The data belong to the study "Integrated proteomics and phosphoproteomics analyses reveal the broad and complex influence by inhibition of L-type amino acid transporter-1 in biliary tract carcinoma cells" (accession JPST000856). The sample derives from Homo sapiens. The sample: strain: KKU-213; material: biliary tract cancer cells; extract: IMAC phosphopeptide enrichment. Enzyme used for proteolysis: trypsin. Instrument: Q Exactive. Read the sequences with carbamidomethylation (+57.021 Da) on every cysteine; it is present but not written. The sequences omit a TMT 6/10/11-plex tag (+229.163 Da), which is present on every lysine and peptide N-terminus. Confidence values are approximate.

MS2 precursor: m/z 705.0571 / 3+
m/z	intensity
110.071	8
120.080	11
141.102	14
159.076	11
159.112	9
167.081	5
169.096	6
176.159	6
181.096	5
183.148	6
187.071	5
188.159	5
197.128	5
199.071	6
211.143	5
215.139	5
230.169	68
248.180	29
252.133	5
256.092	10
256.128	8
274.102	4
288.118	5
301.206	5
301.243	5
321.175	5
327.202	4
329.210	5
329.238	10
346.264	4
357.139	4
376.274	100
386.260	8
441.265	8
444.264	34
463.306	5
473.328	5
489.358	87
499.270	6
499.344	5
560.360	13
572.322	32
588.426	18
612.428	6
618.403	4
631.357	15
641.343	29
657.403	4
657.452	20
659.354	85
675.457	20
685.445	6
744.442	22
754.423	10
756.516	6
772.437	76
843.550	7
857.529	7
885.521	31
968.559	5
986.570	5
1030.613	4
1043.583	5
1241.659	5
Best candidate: VDQSILTGES[Phospho]VSVIK
Match probability: 75%
Runners-up: VDQSILTGESVS[Phospho]VIK (prob. 20%)
Peak identities for the first candidate: 376.274 is y1, 489.358 is y2, 588.426 is y3, 675.457 is y4, 329.238 is b1, 444.264 is b2, 572.322 is b3, 659.354 is b4, 772.437 is b5, 885.521 is b6, 986.570 is b7, 1043.583 is b8, 657.452 is y4-H2O, 756.516 is y5-H2O, 843.550 is y6-H3PO4, 641.343 is b4-H2O, 754.423 is b5-H2O, 968.559 is b7-H2O, 1241.659 is b10-H3PO4, 301.243 is a1, 631.357 is a4, 744.442 is a5, 857.529 is a6, 159.076 is internal TG, 187.071 is internal GE, 197.128 is internal LT-H2O, 215.139 is internal LT, 288.118 is internal TGE, 230.169 is cleaved tag